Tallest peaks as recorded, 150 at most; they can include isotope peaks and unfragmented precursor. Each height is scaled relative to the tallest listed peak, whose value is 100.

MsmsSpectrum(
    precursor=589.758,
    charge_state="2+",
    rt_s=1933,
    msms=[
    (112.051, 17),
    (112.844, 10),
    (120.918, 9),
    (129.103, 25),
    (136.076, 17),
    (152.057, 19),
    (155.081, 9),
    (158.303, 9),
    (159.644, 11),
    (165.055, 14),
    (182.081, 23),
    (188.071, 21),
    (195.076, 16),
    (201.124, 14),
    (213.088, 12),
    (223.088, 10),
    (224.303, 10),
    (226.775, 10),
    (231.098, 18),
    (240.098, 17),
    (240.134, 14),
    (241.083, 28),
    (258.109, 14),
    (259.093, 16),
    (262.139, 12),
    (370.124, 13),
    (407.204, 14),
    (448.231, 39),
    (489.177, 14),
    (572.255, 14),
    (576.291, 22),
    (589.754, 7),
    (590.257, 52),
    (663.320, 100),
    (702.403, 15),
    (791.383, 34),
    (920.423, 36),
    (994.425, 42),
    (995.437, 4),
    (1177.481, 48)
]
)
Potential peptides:
  EEEQSQSRW	99%
Mods: none
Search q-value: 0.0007
Species: Homo sapiens
Annotation:
ion	m/z
y3	448.231
y4	576.291
y5	663.320
y6	791.383
y7	920.423
b2	259.093
b2-H2O	241.083
b3-H2O	370.124
a2	231.098

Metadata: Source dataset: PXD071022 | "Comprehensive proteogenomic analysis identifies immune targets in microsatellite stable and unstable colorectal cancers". This sample is of Homo sapiens origin. Experimental condition: material: primary tumor tissue (rectum); clinical group: rectum adenocarcinoma; extract: HLA class I peptides (W6/32 immunoprecipitation). Peptides analyzed as is, no protease digest. Acquired on Orbitrap Ascend.